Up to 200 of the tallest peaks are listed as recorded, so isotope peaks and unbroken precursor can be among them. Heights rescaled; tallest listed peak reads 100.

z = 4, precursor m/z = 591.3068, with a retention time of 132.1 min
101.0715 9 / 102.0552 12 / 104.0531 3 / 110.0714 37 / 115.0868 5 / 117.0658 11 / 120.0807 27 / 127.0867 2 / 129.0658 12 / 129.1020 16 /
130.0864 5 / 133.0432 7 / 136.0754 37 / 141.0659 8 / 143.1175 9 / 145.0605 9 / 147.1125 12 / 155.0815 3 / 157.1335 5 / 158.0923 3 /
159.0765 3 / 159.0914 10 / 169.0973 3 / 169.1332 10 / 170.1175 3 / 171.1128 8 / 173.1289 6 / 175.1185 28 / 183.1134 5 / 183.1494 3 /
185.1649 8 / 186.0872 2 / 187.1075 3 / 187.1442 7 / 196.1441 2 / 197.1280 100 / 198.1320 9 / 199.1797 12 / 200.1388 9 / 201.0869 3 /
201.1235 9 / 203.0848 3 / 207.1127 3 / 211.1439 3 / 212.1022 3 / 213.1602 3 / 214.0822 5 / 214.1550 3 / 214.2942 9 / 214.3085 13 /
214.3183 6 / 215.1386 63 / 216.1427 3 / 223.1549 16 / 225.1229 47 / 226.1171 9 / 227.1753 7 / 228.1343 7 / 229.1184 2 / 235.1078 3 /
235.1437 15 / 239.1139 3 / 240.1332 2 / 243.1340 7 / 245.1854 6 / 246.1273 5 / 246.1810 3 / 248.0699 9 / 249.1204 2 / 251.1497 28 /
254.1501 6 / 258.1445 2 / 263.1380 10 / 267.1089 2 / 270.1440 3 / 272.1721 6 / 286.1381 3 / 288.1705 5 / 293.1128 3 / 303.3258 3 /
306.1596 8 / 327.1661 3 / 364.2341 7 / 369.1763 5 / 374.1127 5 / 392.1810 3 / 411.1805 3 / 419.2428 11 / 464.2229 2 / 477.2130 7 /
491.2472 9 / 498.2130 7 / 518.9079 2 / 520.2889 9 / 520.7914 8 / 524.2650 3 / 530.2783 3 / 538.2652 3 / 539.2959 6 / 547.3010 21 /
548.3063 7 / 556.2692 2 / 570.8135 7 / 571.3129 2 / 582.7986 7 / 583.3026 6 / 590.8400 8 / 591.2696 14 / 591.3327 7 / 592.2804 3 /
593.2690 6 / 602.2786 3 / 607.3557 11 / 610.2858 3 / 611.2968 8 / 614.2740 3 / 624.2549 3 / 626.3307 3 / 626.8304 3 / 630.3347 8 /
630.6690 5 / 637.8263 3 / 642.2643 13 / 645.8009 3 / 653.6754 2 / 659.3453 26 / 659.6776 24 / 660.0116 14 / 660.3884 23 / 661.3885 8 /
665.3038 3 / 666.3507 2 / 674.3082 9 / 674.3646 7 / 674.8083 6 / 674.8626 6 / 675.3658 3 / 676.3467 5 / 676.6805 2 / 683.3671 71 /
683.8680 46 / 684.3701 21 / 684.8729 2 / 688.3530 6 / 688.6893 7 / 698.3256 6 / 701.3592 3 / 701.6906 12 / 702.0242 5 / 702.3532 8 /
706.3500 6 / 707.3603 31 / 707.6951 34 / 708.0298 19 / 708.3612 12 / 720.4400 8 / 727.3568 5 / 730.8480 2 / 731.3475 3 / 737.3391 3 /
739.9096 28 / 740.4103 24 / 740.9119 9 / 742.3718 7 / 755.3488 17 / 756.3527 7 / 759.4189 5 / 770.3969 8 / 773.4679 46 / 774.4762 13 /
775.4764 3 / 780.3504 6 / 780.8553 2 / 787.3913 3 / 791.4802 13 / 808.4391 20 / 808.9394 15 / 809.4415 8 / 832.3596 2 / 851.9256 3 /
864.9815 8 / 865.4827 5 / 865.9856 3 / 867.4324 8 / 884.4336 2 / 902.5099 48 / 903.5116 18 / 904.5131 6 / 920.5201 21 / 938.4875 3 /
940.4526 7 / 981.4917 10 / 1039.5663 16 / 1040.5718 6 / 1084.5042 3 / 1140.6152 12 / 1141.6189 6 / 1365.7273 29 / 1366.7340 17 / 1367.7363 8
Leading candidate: EIGTSC[Carbamidomethyl]VHLPQTHELIQLMR, 0.99
Mods: carbamidomethylation on C6
Theoretical neutral mass: 2361.1933 Da
Matched intensity: 54%
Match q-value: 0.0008
Observed mass: 2361.198 Da
Residues the ladder does not order: E1-I2, T4-V7, P10-Q11
Peak annotations: imm. Q at 101.0715; a(1) at 102.0552; imm. M at 104.0531; imm. H at 110.0714; imm. C(cam) at 133.0432; internal GT-18 at 141.0659; internal IG-28 at 143.1175; y(1)-17 at 158.0923; internal GT at 159.0765; internal IG at 171.1128; y(1) at 175.1185; internal LP-28 at 183.1494; internal LI-28 at 199.1797; internal LP at 211.1439; a(2) at 215.1386; a(2) iso1 at 216.1427; internal HL-28 at 223.1549; b(2)-18 at 225.1229; internal PQ at 226.1171; internal LI at 227.1753; internal TH at 239.1139; b(2) at 243.1340; internal SC[Carbamidomethyl] at 248.0699; internal HL at 251.1497; internal HE at 267.1089; y(2) at 306.1596; internal PQT at 327.1661; y(3) at 419.2428; internal PQTH at 464.2229; y(8)(2+) at 520.2889; y(8)(2+) iso1 at 520.7914; y(4)-17 at 530.2783; y(13)(3+) at 539.2959; y(4) at 547.3010; y(4) iso1 at 548.3063; y(9)(2+) at 570.8135; y(9)(2+) iso1 at 571.3129; internal PQTHE at 593.2690; y(10)-17(2+) at 626.3307; y(10)-17(2+) iso1 at 626.8304; y(5) at 660.3884; y(5) iso1 at 661.3885; y(11)-18(2+) at 674.3646; y(11)-18(2+) iso1 at 674.8626; y(11)-18(2+) iso2 at 675.3658; y(11)(2+) at 683.3671; y(11)(2+) iso1 at 683.8680; y(11)(2+) iso2 at 684.3701; y(11)(2+) iso3 at 684.8729; y(17)(3+) at 688.3530; y(17)(3+) iso1 at 688.6893; internal PQTHEL at 706.3500; y(18)(3+) at 707.3603; y(18)(3+) iso1 at 707.6951; y(18)(3+) iso2 at 708.0298; y(18)(3+) iso3 at 708.3612; b(13)(2+) at 730.8480; b(13)(2+) iso1 at 731.3475; y(12)(2+) at 739.9096; y(12)(2+) iso1 at 740.4103; y(12)(2+) iso2 at 740.9119; y(6) at 773.4679; y(6) iso1 at 774.4762; y(6) iso2 at 775.4764; y(13)(2+) at 808.4391; y(13)(2+) iso1 at 808.9394; y(13)(2+) iso2 at 809.4415; y(7) at 902.5099; y(7) iso1 at 903.5116; y(7) iso2 at 904.5131; y(8) at 1039.5663; y(8) iso1 at 1040.5718; y(9) at 1140.6152; y(9) iso1 at 1141.6189; y(11) at 1365.7273; y(11) iso1 at 1366.7340; y(11) iso2 at 1367.7363

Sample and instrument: Sample details: organism: microbial mat metagenome (Epsilon- and Gammaproteobacteria); material: filamentous microbial biofilm; setting: shallow-water marine gas vent, about 3 m depth; extract: total protein, Laemmli buffer and urea, in-gel trypsin digest; method: label-free nanoLC-MS/MS, C18, Q Exactive HF, data-dependent acquisition. The enzyme used for digestion was trypsin.